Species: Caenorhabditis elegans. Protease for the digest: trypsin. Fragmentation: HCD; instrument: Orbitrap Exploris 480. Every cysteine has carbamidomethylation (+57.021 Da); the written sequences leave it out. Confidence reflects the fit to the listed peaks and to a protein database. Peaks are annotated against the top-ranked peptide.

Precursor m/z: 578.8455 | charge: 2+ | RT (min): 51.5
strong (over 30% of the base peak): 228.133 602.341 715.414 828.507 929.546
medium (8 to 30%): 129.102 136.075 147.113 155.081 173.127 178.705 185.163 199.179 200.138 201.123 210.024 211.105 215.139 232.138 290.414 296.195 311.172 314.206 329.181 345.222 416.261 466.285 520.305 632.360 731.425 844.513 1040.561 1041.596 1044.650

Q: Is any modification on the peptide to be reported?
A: No reportable modification.

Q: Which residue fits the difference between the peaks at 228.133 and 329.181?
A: Delta = 101.048; match: threonine (T) (residue mass 101.048).

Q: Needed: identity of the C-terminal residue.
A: Residue: arginine (R).

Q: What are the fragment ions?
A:
| m/z | ion |
|---|---|
| 232.138 | y2 +GR |
| 345.222 | y3 +I |
| 416.261 | y4 +A |
| 602.341 | y5 +W |
| 715.414 | y6 +I |
| 828.507 | y7 +L |
| 929.546 | y8 +T |
| 228.133 | b2 +VQ |
| 329.181 | b3 +T |
| 1040.561 | y9-NH3 |
| 520.305 | y9-H2O 2+ |
| 211.105 | b2-NH3 |
| 311.172 | b3-H2O |
| 200.138 | a2 |
| 215.139 | int(TL) |

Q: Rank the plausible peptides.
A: VQTLIWAIGR, probability 99%